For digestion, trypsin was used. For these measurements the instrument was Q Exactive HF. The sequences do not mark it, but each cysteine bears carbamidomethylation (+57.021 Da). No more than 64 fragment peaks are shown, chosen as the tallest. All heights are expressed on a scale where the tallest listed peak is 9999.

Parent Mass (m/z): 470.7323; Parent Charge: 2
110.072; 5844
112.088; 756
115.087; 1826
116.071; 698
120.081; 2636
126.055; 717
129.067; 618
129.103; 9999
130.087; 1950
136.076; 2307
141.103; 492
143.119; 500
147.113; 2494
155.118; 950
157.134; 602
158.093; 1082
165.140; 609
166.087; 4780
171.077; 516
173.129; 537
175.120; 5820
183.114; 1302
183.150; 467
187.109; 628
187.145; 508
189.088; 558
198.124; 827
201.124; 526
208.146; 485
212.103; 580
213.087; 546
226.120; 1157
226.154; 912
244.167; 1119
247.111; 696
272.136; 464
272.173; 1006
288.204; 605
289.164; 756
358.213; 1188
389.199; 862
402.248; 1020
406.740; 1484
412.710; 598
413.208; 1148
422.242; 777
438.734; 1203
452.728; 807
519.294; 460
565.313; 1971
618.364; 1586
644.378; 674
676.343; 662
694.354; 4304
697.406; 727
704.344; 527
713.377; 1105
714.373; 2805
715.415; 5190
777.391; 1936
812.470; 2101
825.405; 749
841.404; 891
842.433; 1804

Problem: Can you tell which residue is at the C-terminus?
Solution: Arginine, R.

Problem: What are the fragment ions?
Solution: 112.088 imm. R-NH3, 136.076 imm. Y, 158.093 y1-NH3, 175.120 y1, 183.114 b2-CH4SO, 247.111 b2, 272.136 y2-NH3, 289.164 y2, 402.248 y3, 438.734 p-CH4SO++, 565.313 y4, 676.343 y5-H2O, 694.354 y5, 777.391 y6-CH4SO

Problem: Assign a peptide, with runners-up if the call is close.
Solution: VM(ox)EYINR, secure, 99%

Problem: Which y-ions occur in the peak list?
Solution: y1, y2, y3, y4 and y5.

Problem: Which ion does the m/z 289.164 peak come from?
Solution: Assignment for m/z 289.164: y2, i.e. the last 2 residues (NR), charge 1+.

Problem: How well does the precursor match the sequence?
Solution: Calculation gives m/z 470.7315, hence an error of +1.7 ppm.